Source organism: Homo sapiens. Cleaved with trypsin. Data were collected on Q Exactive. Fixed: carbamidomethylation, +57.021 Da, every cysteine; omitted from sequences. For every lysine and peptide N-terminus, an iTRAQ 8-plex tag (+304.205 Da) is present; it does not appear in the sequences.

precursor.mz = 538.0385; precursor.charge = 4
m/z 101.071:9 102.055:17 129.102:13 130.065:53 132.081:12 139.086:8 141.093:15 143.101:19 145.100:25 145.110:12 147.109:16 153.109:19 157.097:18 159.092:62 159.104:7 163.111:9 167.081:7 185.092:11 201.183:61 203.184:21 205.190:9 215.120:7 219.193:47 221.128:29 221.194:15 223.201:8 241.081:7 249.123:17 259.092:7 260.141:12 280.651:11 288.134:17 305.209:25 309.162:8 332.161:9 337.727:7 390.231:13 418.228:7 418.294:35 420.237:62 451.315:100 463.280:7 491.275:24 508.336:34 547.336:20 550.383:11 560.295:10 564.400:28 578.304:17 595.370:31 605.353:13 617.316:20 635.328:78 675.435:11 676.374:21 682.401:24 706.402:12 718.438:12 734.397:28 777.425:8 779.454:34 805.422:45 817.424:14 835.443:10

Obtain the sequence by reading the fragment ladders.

The 4+ precursor at m/z 538.0385 corresponds to a neutral mass of 2148.125 Da.

y ions: C-terminus first, starting mass water plus a proton (19.018):
y1 451.315: +432.297 = K(+304.21)
y2 508.336: +57.021 = G
y3 595.370: +87.034 = S
y4 682.401: +87.031 = S
y5 779.454: +97.053 = P
Interval from the last y ion to the full peptide (MH+): 1369.68 = a gap (residues unknown)

b series from the N-terminal end, starting value H+ (1.007):
b1 420.237: +419.230 = D with the terminal +304.21
b2 491.275: +71.038 = A
b3 578.304: +87.029 = S
b4 635.328: +57.024 = G
b5 734.397: +99.069 = V
b6 835.443: +101.046 = T

Given the precursor mass, the b ion at 835.443 and the y ion at 779.454 break bonds that are 535.24 apart: a gap (residues unknown)

Sequence with mass gaps: DASGVT<535.24>PSSGK.

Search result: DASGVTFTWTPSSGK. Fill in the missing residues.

FTWT weighs 535.243, for the gap of 535.24.
Total: 2148.131 Da calculated, 2148.125 Da from the precursor.

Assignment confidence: 99%
What each peak is: internal GV-28 (129.102); internal GV (157.097); immonium W (159.092); internal PS-18 (167.081); internal PS (185.092); internal TF-28 (221.128); internal TF (249.123); internal TW (288.134); whole tag (305.209); y5^2 (390.231); b1 (420.237); y1 (451.315); a2 (463.280); b2 (491.275); y2 (508.336); b3-18 (560.295); b3 (578.304); y3 (595.370); b4-18 (617.316); b4 (635.328); y4 (682.401); a5 (706.402); b5 (734.397); y5 (779.454); b6 (835.443)